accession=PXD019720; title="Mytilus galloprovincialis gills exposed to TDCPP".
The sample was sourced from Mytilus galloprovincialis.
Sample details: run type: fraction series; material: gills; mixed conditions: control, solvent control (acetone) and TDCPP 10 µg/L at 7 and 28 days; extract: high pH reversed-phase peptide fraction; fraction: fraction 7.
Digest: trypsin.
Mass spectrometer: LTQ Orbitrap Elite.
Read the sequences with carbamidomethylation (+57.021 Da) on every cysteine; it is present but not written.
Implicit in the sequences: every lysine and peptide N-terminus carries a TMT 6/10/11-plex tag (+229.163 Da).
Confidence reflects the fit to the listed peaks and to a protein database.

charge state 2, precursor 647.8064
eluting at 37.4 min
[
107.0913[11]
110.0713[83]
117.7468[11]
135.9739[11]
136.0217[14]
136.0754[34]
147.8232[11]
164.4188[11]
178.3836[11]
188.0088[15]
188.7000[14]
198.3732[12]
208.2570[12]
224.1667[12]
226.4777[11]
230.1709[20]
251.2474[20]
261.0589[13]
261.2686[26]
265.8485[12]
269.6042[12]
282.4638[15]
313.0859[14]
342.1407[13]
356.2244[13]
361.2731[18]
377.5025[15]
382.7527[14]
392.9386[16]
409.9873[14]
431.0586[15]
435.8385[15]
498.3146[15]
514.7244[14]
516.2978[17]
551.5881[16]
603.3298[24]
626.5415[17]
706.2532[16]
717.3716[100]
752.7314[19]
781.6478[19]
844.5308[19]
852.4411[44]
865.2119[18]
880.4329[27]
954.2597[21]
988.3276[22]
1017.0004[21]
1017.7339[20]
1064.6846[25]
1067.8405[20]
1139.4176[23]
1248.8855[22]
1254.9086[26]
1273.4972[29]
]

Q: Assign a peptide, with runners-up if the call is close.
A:
1) QASSNYHQM (90%)

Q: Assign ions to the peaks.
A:
516.2978,b3
603.3298,b4
717.3716,b5
880.4329,b6
852.4411,a6
110.0713,Imm-H
136.0754,Imm-Y
230.1709,intact tag

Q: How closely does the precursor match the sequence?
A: Computed m/z 647.8060, giving +0.6 ppm error.

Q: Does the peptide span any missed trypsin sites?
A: None were missed.

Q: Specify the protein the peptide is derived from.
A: Uncharacterized protein (MGAL_10B018942, A0A8B6H114), residues 195 to 203.

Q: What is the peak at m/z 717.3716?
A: The identity of the m/z 717.3716 peak is b5: the first 5 residues (QASSN), charge 1+.